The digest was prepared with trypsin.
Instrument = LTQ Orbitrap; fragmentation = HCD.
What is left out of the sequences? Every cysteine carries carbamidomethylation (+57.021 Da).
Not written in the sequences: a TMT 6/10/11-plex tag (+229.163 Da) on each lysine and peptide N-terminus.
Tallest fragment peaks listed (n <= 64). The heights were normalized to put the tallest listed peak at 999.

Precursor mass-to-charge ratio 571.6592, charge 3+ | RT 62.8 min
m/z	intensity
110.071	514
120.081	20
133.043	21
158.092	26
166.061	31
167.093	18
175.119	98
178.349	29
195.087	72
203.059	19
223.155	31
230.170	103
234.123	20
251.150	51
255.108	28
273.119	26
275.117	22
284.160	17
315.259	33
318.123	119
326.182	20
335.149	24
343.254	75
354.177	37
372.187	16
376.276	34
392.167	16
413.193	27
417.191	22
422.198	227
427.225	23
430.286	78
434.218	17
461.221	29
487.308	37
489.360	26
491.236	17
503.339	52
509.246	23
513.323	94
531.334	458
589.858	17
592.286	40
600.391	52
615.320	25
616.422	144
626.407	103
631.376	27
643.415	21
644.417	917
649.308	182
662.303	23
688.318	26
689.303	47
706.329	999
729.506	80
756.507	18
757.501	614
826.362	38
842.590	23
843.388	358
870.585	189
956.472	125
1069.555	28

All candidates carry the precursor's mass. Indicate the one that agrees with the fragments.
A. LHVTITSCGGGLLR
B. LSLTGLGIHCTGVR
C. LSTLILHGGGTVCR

C = LSTLILHGGGTVCR.

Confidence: 0.99
Identified fragments:
706.329,y7
644.417,b4
757.501,b5
110.071,H immonium
531.334,b3
843.388,y8
422.198,y8++
870.585,b6
649.308,y6
616.422,a4
956.472,y9
318.123,y2-NH3
626.407,b4-H2O
230.170,intact tag
175.119,y1
513.323,b3-H2O
729.506,a5
430.286,b2
343.254,b1
195.087,int. HG
503.339,a3
251.150,int. LH
689.303,y7-NH3
592.286,y5
826.362,y8-NH3
315.259,a1
223.155,int. LH-CO
1069.555,y10
413.193,y8-H2O++
631.376,b11-H2O++
158.092,y1-NH3
688.318,y7-H2O
273.119,int. GGGT
335.149,y2
842.590,a6
417.191,y3-NH3
133.043,C(cam) immonium
167.093,int. HG-CO
434.218,y3
589.858,b10++